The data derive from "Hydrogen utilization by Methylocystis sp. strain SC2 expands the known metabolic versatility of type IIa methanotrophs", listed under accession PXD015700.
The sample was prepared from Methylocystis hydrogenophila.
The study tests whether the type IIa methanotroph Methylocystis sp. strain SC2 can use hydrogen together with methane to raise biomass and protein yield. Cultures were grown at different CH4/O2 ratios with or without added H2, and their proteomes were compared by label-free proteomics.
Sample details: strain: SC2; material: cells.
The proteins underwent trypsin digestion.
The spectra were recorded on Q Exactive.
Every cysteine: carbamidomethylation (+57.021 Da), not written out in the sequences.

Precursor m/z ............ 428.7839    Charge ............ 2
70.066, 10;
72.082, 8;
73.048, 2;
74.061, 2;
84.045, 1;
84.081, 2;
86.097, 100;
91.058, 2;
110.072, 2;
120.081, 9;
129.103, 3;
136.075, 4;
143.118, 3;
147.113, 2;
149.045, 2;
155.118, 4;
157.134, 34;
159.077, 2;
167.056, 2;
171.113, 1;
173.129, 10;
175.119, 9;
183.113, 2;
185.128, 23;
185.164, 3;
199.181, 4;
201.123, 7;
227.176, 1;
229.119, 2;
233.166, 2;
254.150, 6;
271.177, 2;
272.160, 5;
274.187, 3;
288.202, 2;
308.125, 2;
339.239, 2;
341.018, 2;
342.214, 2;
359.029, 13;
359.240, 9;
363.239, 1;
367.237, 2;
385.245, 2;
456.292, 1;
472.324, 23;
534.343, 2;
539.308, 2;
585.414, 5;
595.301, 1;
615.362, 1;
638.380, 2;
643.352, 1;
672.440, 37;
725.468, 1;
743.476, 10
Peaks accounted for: 86.097 is L/I immonium | 157.134 is a2 | 159.077 is internal-AS | 173.129 is internal-SI-CO | 175.119 is y1 | 183.113 is internal-SI-H2O | 185.128 is b2 | 199.181 is internal-II-CO | 201.123 is internal-SI | 227.176 is internal-II | 254.150 is b3-H2O | 271.177 is y2-NH3 | 272.160 is b3 | 288.202 is y2 | 342.214 is y3-NH3 | 359.240 is y3 | 363.239 is y7-H2O²⁺ | 367.237 is b4-H2O | 385.245 is b4 | 472.324 is y4 | 585.414 is y5 | 672.440 is y6 | 725.468 is y7-H2O | 743.476 is y7
Rank 1: LASIIALR, very strong
Modified residues: none
Chemical formula: C39H73N11O10
Intensity explained: 75%
Bonds covered: 7 of 7
Protein match: Large ribosomal subunit protein uL13 (rplM, A0A3G8M262)
Precursor neutral mass: 855.553 Da
Order taken from the database: none